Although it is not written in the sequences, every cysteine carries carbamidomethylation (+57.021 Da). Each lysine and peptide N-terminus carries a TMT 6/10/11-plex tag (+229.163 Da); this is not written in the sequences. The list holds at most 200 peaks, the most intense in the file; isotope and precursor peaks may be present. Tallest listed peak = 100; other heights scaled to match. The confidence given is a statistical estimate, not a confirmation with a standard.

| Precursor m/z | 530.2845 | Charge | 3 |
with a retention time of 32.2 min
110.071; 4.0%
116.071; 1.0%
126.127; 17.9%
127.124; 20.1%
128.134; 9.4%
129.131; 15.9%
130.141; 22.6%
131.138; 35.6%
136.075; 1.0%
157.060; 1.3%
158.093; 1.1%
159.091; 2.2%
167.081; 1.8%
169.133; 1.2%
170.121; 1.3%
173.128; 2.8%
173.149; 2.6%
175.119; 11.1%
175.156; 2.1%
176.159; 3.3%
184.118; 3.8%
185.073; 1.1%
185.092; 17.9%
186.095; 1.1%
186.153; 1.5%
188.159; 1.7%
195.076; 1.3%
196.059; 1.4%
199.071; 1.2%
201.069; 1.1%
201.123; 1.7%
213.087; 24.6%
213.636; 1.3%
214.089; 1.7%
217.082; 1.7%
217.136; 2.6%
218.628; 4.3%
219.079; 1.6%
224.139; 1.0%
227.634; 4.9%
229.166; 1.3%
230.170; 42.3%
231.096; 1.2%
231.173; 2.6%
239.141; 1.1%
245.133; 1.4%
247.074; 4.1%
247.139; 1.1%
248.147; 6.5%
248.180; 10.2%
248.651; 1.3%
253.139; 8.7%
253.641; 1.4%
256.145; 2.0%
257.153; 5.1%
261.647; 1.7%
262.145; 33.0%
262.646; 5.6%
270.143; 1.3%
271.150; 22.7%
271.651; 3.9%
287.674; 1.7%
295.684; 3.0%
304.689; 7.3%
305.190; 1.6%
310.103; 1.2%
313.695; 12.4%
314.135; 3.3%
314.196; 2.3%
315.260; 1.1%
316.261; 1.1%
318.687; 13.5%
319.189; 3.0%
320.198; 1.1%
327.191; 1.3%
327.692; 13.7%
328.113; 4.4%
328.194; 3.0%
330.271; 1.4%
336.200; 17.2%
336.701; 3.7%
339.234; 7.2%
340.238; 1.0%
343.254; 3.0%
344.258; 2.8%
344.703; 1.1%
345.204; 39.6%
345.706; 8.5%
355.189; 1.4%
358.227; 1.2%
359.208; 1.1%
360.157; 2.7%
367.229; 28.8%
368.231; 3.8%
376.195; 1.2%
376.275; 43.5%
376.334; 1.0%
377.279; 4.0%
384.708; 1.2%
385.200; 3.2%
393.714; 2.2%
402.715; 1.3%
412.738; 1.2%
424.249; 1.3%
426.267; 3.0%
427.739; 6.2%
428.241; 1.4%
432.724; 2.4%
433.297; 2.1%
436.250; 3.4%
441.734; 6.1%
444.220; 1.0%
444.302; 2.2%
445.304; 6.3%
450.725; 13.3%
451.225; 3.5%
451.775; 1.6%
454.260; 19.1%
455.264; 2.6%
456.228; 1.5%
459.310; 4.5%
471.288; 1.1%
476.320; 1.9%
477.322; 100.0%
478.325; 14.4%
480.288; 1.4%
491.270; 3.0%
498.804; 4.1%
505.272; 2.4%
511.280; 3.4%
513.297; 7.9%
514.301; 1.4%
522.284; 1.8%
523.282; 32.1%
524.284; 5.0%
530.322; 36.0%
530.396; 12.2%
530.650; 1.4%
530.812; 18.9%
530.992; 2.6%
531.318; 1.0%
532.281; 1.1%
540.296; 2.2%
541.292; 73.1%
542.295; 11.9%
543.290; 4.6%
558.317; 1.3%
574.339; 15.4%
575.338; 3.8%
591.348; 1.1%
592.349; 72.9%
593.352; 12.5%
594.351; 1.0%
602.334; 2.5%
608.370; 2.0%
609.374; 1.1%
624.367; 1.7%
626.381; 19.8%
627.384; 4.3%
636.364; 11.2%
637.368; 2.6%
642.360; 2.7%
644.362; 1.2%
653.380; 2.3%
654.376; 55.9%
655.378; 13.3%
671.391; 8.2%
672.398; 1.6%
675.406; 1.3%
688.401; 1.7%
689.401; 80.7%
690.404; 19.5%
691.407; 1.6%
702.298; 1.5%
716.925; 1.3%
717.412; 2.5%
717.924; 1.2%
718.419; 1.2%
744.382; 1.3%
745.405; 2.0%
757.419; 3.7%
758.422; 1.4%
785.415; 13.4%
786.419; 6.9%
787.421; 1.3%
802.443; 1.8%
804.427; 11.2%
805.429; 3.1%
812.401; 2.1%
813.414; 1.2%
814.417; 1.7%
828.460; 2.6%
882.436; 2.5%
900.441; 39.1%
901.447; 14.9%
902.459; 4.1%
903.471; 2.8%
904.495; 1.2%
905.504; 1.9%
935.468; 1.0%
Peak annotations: y1 376.275 | y2 477.322 | y3 592.349 | y4 689.401 | y4 2+ 345.204 | y5 804.427 | y5 2+ 402.715 | y6 935.468 | b1 367.229 | b1 2+ 184.118 | b2 454.260 | b2 2+ 227.634 | b3 541.292 | b3 2+ 271.150 | b4 654.376 | b4 2+ 327.692 | b5 785.415 | b6 900.441 | b6 2+ 450.725 | y2-H2O 459.310 | y3-H2O 574.339 | y3-H2O 2+ 287.674 | y4-H2O 671.391 | y4-H2O 2+ 336.200 | y5-H2O 2+ 393.714 | b2-H2O 436.250 | b2-H2O 2+ 218.628 | b3-H2O 523.282 | b3-H2O 2+ 262.145 | b4-H2O 636.364 | b4-H2O 2+ 318.687 | b6-H2O 882.436 | a1 339.234 | a2 426.267 | a3 513.297 | a4 626.381 | a5 757.419 | internal SL-CO 173.128 | internal DP-CO 185.092 | internal DT-H2O 199.071 | internal SL 201.123 | internal DP 213.087 | internal DT 217.082 | internal LM-CO 217.136 | internal MD-CO 219.079 | internal LM 245.133 | internal MD 247.074 | internal PDT 314.135 | internal DPD 328.113 | internal LMD 360.157 | imm. H 110.071 | intact tag 230.170 | reporter ion 126.127 | reporter ion 127.124 | reporter ion 128.134 | reporter ion 129.131 | reporter ion 130.141 | reporter ion 131.138 | internal DP-CO 13C 186.095 | internal DP 13C 214.089 | intact tag 13C 231.173 | b3-H2O 2+ 13C 262.646 | b3 2+ 13C 271.651 | b4-H2O 2+ 13C 319.189 | b4 2+ 13C 328.194 | y4-H2O 2+ 13C 336.701 | a1 13C 340.238 | y4 2+ 13C 345.706 | b1 13C 368.231 | y1 13C 377.279 | b6 2+ 13C 451.225 | b2 13C 455.264 | y2 13C 478.325 | a3 13C 514.301 | b3-H2O 13C 524.284 | b3 13C 542.295 | y3-H2O 13C 575.338 | y3 13C 593.352 | y3 13C2 594.351 | a4 13C 627.384 | b4-H2O 13C 637.368 | b4 13C 655.378 | y4-H2O 13C 672.398 | y4 13C 690.404 | y4 13C2 691.407 | a5 13C 758.422 | b5 13C 786.419 | b5 13C2 787.421 | y5 13C 805.429 | b6 13C 901.447
Candidate: HSSLMDPDTK, 99%
Chemical formula: C62[13C]8H115N15[15N]2O22S
Precursor mass error: -1.0 ppm
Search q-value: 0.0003
Neutral mass: 1587.832 Da
Cleavage: one end was not made by the enzyme
Order not shown by the fragments: none

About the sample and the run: The study covers Homo sapiens and Mus musculus. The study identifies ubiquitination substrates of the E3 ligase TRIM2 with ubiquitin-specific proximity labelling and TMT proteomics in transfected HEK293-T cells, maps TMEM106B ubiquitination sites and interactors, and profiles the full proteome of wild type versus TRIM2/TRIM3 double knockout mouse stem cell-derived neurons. The sample: method: TMT isobaric labelling, high pH reversed-phase fractionation, nanoLC-MS/MS DDA; fraction: fraction 10. The protease here was trypsin. Fragmentation used: HCD.